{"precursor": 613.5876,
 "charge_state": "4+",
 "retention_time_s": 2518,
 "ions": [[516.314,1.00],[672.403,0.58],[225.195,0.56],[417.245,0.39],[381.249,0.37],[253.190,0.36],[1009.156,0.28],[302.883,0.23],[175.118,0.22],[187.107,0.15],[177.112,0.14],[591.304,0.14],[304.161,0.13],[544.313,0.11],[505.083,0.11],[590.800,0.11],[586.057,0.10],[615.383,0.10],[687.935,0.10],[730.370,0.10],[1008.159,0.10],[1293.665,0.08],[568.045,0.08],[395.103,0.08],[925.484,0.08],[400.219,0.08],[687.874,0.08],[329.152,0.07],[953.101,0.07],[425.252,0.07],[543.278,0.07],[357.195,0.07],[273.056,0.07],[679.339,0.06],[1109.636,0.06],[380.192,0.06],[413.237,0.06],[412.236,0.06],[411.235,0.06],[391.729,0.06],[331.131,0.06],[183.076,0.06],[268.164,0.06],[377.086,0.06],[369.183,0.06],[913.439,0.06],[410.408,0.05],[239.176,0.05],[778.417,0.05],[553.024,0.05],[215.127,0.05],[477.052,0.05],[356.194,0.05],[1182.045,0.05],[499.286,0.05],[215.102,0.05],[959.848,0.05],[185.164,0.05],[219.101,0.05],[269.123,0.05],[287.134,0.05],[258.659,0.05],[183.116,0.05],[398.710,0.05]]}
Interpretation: [Delta:H(2)C(2)]-LLQYADALEHLLSTGQGVVLER
Confidence: very likely, 90%
Monoisotopic mass: 2450.3169 Da | Protein: NADH dehydrogenase [ubiquinone] 1 alpha subcomplex subunit 10, mitochondrial (Ndufa10, Q99LC3) | Taxon: Mus musculus | Observed mass: 2450.321 Da | Order not shown by the fragments: L1-L2, A5-D6, A7-H10, L11-Q16
Annotated peaks: {"175.12": "y1", "225.20": "a2", "253.19": "b2", "258.66": "y4++", "287.13": "y2-NH3", "304.16": "y2", "380.19": "internal LEH", "381.25": "b3", "391.73": "y7-H2O++", "400.22": "y3-NH3", "417.25": "y3", "499.29": "y4-NH3", "516.31": "y4", "544.31": "b4", "590.80": "b10++", "591.30": "b10++ M+1", "615.38": "y5", "672.40": "y6", "730.37": "b6"}

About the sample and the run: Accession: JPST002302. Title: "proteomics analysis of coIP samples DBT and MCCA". Biological source: Mus musculus. Recorded for this sample: treatment: anti-MCCA antibody pull-down. Proteolysis was carried out with trypsin. Acquisition: HCD on Q Exactive.